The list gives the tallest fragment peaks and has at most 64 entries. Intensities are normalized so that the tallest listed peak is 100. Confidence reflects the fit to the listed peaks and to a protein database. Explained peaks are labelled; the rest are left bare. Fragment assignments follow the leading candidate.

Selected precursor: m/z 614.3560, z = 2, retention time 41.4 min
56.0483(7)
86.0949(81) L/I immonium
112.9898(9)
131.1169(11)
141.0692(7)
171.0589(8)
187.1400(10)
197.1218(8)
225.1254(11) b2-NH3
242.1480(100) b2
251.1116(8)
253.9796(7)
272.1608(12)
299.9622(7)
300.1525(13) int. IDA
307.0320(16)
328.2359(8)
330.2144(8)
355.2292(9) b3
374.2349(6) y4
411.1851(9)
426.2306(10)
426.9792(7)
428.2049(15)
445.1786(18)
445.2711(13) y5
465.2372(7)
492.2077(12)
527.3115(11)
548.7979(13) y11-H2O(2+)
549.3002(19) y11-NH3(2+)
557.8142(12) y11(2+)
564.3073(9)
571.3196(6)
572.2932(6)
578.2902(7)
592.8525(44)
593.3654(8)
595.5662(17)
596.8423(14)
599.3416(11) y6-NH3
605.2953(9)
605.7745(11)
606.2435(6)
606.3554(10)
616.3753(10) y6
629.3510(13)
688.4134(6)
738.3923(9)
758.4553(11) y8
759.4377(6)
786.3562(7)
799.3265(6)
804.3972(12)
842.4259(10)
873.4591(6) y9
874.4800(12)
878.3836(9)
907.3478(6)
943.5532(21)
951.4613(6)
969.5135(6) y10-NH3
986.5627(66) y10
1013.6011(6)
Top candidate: IQIDAAK[+43.0058]AAGVK
Assignment confidence: 90%
Lower-ranked matches: none
Modified residues: carbamylation on K7
Molecular formula: C53H94N16O17
Error: -0.7 ppm
Explained intensity: 44%
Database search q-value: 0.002
Protein: NAD(P)-binding domain-containing protein (L484_021269, W9SIH0)

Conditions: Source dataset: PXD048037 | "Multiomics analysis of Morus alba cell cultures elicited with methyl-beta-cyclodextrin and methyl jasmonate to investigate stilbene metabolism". Organism: Morus alba. Sample conditions: material: suspension culture cells; extract: total protein, phenol extraction, tryptic digest. Protein cleavage by trypsin. MS2 spectra: CID, acquired on 6550 iFunnel Q-TOF LC/MS.